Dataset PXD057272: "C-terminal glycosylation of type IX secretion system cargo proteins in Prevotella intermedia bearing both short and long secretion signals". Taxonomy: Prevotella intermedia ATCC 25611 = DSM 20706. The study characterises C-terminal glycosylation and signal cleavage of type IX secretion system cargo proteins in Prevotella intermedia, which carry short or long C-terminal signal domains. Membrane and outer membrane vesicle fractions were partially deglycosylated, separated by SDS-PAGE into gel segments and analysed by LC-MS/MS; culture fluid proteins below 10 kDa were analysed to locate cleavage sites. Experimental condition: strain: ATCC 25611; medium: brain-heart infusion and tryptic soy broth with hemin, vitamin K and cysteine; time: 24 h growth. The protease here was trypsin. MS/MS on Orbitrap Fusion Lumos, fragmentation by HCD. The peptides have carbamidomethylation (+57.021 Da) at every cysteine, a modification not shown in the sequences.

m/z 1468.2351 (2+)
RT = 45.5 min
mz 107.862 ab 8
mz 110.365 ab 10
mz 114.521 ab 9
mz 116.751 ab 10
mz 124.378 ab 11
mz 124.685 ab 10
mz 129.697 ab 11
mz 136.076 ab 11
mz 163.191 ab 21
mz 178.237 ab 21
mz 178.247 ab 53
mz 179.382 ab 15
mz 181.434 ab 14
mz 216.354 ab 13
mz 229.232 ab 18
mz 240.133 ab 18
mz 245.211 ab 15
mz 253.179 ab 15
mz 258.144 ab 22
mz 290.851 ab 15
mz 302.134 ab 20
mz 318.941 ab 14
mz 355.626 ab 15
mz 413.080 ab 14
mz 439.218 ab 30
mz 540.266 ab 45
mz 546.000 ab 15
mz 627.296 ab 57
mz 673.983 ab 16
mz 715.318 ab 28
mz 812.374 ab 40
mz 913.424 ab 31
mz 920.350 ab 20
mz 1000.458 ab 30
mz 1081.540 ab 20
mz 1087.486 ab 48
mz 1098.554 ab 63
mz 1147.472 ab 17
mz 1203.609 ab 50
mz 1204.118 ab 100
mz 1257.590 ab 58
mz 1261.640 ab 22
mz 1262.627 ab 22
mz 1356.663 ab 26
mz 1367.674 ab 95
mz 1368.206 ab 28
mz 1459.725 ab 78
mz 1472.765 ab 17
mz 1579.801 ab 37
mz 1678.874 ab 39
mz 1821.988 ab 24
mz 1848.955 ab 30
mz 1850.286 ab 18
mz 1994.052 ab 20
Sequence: SDVIDNANIRPGDVIVGLSSTGQSTYEK
Reliability: 99%
Chemical formula: C124H203N35O47
Precursor error: -0.5 ppm
Bond coverage: 13 of 27
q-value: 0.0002
Observed mass: 2934.456 Da
Order not shown by the fragments: S1-V3, I4-D5, N6-A7, N8-R10, P11-I15, G17-L18, G22-Q23, Y26-K28
Fragment annotation:
- imm Y, 136.076
- y2-H2O, 258.144
- b3, 302.134
- y3, 439.218
- y4, 540.266
- y5, 627.296
- b7, 715.318
- y7, 812.374
- y8, 913.424
- y9, 1000.458
- y10, 1087.486
- b10, 1098.554
- y23²⁺, 1203.609
- y23²⁺ isotope, 1204.118
- y12, 1257.590
- y13, 1356.663
- p-NH3²⁺, 1459.725
- b15, 1579.801
- b16, 1678.874
- b18, 1848.955